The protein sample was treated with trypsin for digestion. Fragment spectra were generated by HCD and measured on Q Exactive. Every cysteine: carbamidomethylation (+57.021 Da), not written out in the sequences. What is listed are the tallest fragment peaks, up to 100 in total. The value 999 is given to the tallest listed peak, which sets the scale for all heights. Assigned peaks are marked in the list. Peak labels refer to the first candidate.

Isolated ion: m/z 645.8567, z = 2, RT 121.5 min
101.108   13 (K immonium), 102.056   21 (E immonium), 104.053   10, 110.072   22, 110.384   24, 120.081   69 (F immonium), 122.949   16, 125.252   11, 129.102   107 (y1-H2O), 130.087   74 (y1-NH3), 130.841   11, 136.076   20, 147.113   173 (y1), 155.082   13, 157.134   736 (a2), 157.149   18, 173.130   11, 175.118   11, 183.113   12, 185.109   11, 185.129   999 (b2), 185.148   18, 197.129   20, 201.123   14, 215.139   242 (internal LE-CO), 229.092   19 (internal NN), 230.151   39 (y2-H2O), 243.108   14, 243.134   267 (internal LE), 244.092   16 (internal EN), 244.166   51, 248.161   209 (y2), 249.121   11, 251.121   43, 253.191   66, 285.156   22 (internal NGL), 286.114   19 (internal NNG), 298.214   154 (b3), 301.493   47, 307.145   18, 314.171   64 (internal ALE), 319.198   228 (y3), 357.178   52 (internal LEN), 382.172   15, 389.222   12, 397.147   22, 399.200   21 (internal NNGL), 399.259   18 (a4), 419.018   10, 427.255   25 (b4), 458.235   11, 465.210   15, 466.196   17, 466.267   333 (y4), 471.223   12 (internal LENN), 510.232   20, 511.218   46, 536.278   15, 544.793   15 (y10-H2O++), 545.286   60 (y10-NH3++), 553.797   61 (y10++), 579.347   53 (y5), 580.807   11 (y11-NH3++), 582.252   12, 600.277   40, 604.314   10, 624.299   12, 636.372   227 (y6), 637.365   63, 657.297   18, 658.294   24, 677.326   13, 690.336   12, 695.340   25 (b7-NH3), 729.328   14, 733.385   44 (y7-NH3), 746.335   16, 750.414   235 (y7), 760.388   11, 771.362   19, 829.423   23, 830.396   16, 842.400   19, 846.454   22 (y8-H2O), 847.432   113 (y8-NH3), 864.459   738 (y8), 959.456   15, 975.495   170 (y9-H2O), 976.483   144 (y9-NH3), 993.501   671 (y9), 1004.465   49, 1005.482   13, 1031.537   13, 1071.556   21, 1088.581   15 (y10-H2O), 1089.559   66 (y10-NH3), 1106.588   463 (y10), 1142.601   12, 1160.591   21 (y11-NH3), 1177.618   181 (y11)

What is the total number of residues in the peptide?
12 residues long.

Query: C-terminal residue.
Lysine, K.

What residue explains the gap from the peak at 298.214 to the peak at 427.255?
Gap of 129.041 observed, consistent with residue mass 129.043 for glutamate (E).

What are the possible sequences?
{"LALENNGLFATK": "99%"}

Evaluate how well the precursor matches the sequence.
The error is +0.7 ppm, given a calculated m/z of 645.8563.